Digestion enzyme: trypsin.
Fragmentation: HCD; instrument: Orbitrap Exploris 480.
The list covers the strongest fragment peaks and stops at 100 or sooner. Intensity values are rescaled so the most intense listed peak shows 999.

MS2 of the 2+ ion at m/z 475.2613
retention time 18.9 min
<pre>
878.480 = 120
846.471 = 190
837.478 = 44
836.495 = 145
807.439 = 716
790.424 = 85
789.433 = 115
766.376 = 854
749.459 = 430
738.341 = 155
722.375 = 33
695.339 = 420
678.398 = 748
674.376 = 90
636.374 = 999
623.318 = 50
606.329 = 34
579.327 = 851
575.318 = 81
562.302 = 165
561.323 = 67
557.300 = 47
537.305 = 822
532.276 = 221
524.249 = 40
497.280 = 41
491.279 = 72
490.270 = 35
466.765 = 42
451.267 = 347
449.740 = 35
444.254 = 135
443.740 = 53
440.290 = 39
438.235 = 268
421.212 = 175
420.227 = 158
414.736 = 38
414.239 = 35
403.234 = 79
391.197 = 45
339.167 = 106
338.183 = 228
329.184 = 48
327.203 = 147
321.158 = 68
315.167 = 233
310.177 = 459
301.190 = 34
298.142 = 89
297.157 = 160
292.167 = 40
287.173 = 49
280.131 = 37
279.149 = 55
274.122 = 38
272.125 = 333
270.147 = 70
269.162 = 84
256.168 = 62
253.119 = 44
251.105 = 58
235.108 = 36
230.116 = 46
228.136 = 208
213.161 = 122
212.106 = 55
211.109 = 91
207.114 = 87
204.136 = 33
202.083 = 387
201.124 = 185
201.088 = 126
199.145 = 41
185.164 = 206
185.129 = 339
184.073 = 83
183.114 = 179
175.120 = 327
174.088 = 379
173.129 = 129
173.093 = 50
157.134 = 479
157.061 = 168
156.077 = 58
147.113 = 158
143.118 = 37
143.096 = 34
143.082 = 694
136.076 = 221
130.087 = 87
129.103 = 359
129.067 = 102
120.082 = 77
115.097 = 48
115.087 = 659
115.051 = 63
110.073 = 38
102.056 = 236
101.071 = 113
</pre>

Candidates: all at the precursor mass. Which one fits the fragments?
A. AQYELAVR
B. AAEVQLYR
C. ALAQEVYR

Pick B, AAEVQLYR. Matched b and y ions per candidate: 2 for A, 9 for B and 5 for C.

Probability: 99%
Fragment assignments: [(579.327, "y4"), (678.398, "y5"), (807.439, "y6"), (143.082, "b2"), (115.087, "a2"), (451.267, "y3"), (272.125, "b3"), (175.120, "y1"), (102.056, "Imm-E"), (338.183, "y2"), (136.076, "Imm-Y"), (562.302, "y4-NH3"), (878.480, "y7"), (789.433, "y6-H2O"), (101.071, "Imm-Q"), (321.158, "y2-NH3")]